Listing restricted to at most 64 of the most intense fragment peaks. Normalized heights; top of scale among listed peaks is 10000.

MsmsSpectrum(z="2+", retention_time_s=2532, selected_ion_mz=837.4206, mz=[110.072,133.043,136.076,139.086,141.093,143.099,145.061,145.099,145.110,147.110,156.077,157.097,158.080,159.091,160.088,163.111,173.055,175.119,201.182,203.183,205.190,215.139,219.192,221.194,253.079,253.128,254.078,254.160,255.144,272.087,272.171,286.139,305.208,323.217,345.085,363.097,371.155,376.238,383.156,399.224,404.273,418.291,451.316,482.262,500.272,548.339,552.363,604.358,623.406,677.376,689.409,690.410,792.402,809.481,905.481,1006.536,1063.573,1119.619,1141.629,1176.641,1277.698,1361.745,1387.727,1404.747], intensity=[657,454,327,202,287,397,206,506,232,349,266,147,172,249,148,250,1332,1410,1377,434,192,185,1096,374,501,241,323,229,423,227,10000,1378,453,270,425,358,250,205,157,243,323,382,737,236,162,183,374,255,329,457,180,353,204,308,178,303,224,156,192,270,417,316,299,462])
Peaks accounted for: y1 451.316; y2 552.363; y3 623.406; y4 809.481; y7 1141.629; b3 363.097; b3-H2O 345.085; immonium C(cam) 133.043; immonium W 159.091
Leading candidate: DSC[Carbamidomethyl]VAGFQWATK[iTRAQ8plex]
Probability: 0.80
Precursor neutral mass: 1672.827 Da

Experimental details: The sample analysed here came from Penaeus vannamei. The protease here was trypsin. The peptides were measured on Q Exactive HF.